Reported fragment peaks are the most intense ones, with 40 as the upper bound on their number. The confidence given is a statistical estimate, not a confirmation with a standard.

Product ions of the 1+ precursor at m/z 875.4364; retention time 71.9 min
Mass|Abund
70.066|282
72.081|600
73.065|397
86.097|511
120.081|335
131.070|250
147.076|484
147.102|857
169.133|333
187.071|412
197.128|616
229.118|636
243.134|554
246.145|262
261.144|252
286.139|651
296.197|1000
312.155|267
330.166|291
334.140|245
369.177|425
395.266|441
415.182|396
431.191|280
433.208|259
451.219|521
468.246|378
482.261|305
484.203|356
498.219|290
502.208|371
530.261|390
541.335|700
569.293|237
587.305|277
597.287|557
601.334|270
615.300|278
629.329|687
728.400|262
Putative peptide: GEVESIEL (likely, 65%) / GLDESILE (long shot, 30%)
More than one peptide fits the precursor and some of the fragments.
Neutral mass: 874.429 Da
Fragment annotation under the best match: immonium V 72.081; immonium L/I 86.097; b2 187.071; y2-H2O 243.134; y2 261.144; b3 286.139; internal ESI-H2O 312.155; internal ESI 330.166; b4 415.182; b5-H2O 484.203; a6 587.305; b6-H2O 597.287; b6 615.300
Probably mixed in: GEFPVVVQ, 1+, precursor 874.47. Ions: y1 147.076; y2 246.145; b3 334.140; b4 431.191; b5 530.261; y5 541.335; b6 629.329; b7 728.400

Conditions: This sample is of Homo sapiens origin. Experimental condition: strain: HMy2.C1R transfected with HLA-B*40:02; material: B lymphoblastoid cells; extract: HLA class I-bound peptides (W6/32 immunoaffinity, acid elution). Was there a digestion step? No, the peptides were measured without protease treatment. Mass spectrometer: Q Exactive. Fragmentation method: HCD.